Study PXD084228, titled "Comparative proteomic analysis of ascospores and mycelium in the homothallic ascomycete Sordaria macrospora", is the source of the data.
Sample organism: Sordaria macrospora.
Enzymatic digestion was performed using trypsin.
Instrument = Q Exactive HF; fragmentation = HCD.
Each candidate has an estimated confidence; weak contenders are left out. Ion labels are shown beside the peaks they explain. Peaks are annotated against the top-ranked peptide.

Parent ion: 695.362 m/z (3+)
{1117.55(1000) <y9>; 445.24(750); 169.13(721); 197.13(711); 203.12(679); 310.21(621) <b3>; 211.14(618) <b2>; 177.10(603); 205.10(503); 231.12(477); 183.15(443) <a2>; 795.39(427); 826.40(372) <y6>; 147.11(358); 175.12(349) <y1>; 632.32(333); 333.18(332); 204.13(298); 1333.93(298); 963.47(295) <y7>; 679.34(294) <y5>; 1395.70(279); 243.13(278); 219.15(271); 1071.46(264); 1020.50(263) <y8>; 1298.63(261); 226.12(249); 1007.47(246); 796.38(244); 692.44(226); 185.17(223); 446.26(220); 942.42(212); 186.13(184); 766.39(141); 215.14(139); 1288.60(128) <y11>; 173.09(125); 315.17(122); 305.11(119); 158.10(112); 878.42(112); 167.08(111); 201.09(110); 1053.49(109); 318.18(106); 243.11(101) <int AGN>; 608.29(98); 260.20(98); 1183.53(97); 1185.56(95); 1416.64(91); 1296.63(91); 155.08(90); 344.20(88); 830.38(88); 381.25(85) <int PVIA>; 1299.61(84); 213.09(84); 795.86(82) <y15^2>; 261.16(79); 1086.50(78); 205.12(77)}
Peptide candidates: {"IPVIASSGAGNPGHFEEVFR": "99%"}
Mods: none | Formula: C94H142N26O28 | Bonds covered: 10 of 19 | Source protein: Imidazole glycerol phosphate synthase hisHF (SMACR_06935, A0A8S8ZRT9) | Protein's organism: Sordaria macrospora | Observed mass: 2083.064 Da